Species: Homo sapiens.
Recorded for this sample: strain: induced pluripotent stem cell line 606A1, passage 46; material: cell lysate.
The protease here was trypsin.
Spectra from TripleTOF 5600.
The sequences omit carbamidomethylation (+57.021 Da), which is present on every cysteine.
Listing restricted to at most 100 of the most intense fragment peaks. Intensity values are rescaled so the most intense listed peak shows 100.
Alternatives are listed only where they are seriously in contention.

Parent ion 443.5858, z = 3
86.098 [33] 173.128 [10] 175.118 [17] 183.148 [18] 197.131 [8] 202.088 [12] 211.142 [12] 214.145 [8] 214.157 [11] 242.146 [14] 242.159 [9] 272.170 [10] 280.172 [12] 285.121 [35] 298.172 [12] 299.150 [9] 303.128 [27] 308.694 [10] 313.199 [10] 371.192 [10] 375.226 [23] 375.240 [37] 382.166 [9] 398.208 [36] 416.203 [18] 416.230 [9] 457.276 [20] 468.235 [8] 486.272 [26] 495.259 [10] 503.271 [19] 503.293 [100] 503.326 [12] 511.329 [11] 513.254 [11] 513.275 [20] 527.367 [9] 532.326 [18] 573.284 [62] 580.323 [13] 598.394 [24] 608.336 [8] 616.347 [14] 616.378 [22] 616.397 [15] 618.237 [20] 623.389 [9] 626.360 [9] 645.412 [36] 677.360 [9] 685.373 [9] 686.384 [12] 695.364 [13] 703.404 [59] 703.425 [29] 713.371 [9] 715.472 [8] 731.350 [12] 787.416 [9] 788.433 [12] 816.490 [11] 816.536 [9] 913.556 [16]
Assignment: SNTLPISLQSIR
Match probability: 99%
Competing matches: none close
Modified residues: none | Calculated monoisotopic mass: 1327.7460 Da | Explained intensity: 49% | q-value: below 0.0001 | Protein: Leucine-rich PPR motif-containing protein, mitochondrial (LRPPRC, P42704) | Protein positions: 530-541 | Taxon: Homo sapiens | Observed mass: 1327.736 Da | Residues the ladder does not order: S1-T3, S10-I11
Marked peaks: 175.118 [y1], 375.240 [y3], 503.293 [y4], 616.378 [y5], 308.694 [y5^2+], 703.404 [y6], 816.490 [y7], 913.556 [y8], 457.276 [y8^2+], 303.128 [b3], 513.275 [b5], 626.360 [b6], 713.371 [b7], 486.272 [y4-NH3], 686.384 [y6-NH3], 285.121 [b3-H2O], 398.208 [b4-H2O], 495.259 [b5-H2O], 608.336 [b6-H2O], 695.364 [b7-H2O], 183.148 [int. LP-CO], 211.142 [int. LP], 86.098 [imm L/I]